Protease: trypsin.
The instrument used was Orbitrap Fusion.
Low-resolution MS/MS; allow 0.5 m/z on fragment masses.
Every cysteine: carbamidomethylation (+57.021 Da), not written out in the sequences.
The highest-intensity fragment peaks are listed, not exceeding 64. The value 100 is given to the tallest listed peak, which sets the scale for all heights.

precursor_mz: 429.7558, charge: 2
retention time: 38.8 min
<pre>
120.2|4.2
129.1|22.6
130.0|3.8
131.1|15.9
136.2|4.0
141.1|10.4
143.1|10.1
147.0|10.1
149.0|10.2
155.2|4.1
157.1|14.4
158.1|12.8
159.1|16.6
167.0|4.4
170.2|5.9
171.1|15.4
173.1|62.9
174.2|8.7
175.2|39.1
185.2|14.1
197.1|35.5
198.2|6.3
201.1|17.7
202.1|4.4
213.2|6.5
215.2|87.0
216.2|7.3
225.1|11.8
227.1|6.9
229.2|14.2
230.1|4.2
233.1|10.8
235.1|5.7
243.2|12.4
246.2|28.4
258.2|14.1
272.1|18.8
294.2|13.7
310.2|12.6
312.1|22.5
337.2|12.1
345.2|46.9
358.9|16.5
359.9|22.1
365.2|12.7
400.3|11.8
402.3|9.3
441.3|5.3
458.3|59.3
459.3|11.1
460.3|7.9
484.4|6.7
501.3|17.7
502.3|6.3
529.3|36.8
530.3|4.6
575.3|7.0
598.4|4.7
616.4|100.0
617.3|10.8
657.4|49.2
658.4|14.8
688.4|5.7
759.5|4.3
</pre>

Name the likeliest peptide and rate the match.
ELSALVAR, almost certain, 99%

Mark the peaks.
y1 = 175.2, y2 = 246.2, y3 = 345.2, y4 = 458.3, y5 = 529.3, y6 = 616.4, b2 = 243.2, y1-18 = 157.1, y4-17 = 441.3, y6-18 = 598.4, b2-18 = 225.1, b3-18 = 312.1, a2 = 215.2, y4 isotope = 459.3, y5 isotope = 530.3, y6 isotope = 617.3